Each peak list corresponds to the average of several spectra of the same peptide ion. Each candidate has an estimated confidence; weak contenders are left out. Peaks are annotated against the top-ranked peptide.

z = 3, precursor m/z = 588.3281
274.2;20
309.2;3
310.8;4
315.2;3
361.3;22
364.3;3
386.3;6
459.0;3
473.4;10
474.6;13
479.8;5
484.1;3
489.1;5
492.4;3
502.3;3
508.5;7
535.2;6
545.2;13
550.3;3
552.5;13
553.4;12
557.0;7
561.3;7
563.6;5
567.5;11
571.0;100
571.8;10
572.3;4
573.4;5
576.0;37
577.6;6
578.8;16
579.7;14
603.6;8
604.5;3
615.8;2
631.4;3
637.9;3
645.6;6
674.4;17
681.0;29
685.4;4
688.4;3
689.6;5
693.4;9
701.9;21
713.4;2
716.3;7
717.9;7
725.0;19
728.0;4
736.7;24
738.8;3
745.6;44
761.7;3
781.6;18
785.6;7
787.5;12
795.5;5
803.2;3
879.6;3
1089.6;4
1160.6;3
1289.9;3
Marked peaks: y2 at 274.2, b3 at 315.2, y3 at 361.3, b4 at 386.3, b9-18^2 at 479.8, b10^2 at 545.2, y10-18^2 at 573.4, y6 at 674.4, y12^2 at 689.6, b13^2 at 701.9, y13^2 at 725.0, b14-18^2 at 736.7, b14^2 at 745.6, y14^2 at 781.6, y7 at 787.5, b10 at 1089.6, b11 at 1160.6
Proposed peptide: NSLATLQTFLAELSVR - 99%
Modified residues: none | Chemical formula: C78H131N21O25 | Theoretical neutral mass: 1761.9625 Da | Intensity explained: 36% | Bond coverage: 8 of 15 | Protein match: UPF0588 membrane protein C20F10.02c (SPBC20F10.02c, O42972) | Organism: Schizosaccharomyces pombe

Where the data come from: Sample organism: Schizosaccharomyces pombe. Fragment ions were generated by CID. Fragment tolerance: 0.5 m/z.